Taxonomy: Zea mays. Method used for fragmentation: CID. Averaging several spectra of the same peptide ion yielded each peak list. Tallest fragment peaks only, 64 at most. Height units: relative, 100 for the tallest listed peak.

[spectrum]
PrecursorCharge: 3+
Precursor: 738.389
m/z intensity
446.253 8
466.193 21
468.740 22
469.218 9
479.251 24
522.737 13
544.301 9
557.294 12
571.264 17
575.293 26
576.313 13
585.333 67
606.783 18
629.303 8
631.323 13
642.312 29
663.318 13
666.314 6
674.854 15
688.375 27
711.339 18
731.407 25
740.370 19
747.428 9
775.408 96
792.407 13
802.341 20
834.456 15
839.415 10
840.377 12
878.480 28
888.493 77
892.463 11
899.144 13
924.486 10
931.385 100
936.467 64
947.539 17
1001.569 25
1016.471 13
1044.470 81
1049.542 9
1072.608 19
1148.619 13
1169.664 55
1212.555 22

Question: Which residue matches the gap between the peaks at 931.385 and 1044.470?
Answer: The residue matching the gap of 113.085 is leucine or isoleucine (L/I), residue mass 113.084.

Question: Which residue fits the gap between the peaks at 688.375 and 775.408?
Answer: That is a gap of 87.033, so it matches serine (S) (residue mass 87.032).

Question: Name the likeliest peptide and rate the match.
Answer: VHIEYC[+57.0215]ELPAILSIEEAVK
Confidence in the match: 99%

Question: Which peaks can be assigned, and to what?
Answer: 931.385: b7; 775.408: y7; 1044.470: b8; 888.493: y8; 585.333: y11 2+; 1169.664: y11; 642.312: b5; 688.375: y6; 575.293: y5; 1001.569: y9; 479.251: b4; 1212.555: b10; 466.193: b7 2+; 802.341: b6; 1072.608: y10; 606.783: b10 2+; 571.264: b9 2+; 663.318: b11 2+; 1016.471: a8; 522.737: b8 2+; 446.253: y4